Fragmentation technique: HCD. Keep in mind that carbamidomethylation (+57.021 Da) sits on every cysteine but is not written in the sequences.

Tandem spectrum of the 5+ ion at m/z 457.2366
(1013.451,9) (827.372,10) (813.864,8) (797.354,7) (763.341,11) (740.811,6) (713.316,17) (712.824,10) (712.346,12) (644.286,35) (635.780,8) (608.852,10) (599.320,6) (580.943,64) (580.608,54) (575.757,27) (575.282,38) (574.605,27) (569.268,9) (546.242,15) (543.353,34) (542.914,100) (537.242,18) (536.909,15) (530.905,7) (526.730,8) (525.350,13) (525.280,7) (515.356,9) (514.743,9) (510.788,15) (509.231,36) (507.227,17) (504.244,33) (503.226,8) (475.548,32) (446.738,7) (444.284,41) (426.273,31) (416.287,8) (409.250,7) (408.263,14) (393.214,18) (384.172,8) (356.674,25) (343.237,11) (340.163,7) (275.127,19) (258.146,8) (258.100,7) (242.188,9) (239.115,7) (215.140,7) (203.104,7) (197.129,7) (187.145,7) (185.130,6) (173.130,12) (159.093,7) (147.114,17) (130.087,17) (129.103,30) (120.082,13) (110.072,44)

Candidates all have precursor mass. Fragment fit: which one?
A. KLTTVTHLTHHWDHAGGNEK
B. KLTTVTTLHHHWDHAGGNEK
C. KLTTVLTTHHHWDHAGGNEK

C, namely KLTTVLTTHHHWDHAGGNEK. Number of matched b and y ions: 16 for A, 18 for B and 22 for C.

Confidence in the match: 99%
Peaks accounted for:
  110.072 imm H
  129.103 y1-H2O
  130.087 y1-NH3
  147.114 y1
  159.093 imm W
  187.145 internal-LT-CO
  197.129 internal-LT-H2O
  203.104 internal-TT
  215.140 internal-LT
  239.115 internal-TH
  242.188 b2
  258.146 y2-H2O
  275.127 internal-HH
  340.163 internal-TTH
  343.237 b3
  356.674 y7++
  384.172 y10+++
  416.287 a4
  426.273 b4-H2O
  444.284 b4
  475.548 y12+++
  504.244 y5
  507.227 y9++
  509.231 y13+++
  515.356 a5
  542.914 y14+++
  543.353 b5
  575.282 y6
  575.757 y10++
  580.608 y15+++
  580.943 y15+++ iso1
  635.780 y11-NH3++
  644.286 y11++
  712.346 y7
  712.824 y12++
  763.341 y13++
  813.864 y14++
  827.372 y8
  1013.451 y9